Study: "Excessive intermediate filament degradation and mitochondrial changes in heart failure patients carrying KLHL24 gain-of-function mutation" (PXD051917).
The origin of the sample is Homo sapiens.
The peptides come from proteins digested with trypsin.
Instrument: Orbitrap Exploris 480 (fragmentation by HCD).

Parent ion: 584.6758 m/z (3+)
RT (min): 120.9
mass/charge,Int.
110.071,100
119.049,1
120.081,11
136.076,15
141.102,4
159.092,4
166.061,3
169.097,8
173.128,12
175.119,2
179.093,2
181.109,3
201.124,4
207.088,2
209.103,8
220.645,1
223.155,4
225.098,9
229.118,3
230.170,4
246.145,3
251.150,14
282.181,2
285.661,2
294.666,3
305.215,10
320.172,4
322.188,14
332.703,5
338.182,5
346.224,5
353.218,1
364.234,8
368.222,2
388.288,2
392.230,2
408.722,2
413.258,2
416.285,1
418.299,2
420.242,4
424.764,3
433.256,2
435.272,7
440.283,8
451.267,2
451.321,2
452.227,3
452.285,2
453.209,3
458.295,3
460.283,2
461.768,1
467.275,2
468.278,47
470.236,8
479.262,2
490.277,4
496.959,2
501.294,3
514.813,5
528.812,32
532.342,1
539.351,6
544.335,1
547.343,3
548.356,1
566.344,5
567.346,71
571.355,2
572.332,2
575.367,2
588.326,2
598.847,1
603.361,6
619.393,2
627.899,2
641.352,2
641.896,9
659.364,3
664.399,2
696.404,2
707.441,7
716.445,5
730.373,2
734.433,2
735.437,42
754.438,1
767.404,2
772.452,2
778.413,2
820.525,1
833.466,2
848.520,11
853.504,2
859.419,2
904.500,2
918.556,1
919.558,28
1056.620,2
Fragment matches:
- 110.07: immonium H
- 136.08: immonium Y
- 141.10: int(PA-CO)
- 169.10: int(PA)
- 173.13: int(SL-CO)
- 181.11: int(AH-CO)
- 201.12: int(SL)
- 207.09: int(HS-H2O)
- 209.10: int(AH)
- 223.16: int(HL-CO)
- 225.10: int(HS)
- 229.12: y2-NH3
- 246.15: y2
- 251.15: int(HL)
- 282.18: int(PAI)
- 305.22: tag ion
- 320.17: int(IHS-H2O)
- 322.19: int(IAH)
- 338.18: int(IHS)
- 353.22: int(PAIA)
- 364.23: int(HLI)
- 408.72: y7-NH3^2+
- 435.27: int(IAHL)
- 440.28: a1
- 451.27: int(LIHS)
- 452.23: y4-H2O
- 453.21: y4-NH3
- 468.28: b1
- 470.24: y4
- 490.28: int(PAIAH)
- 501.29: int(HLIH)
- 528.81: b7^2+
- 539.35: a2
- 567.35: b2
- 603.36: int(PAIAHL)
- 641.90: b9^2+
- 664.40: b3
- 696.40: y6
- 707.44: a4
- 735.44: b4
- 820.53: a5
- 833.47: y7
- 848.52: b5
- 904.50: y8
- 919.56: b6
- 1056.62: b7
Peptide call: (tmtpro)-YVPAIAHLIHSLN - 99%
Mods: a TMTpro tag on the N-terminus; Calculated monoisotopic mass: 1751.0055 Da; Precursor error: +0.1 ppm; Matched intensity: 80%; Backbone bonds with an ion: 9 of 12; Protein's organism: Homo sapiens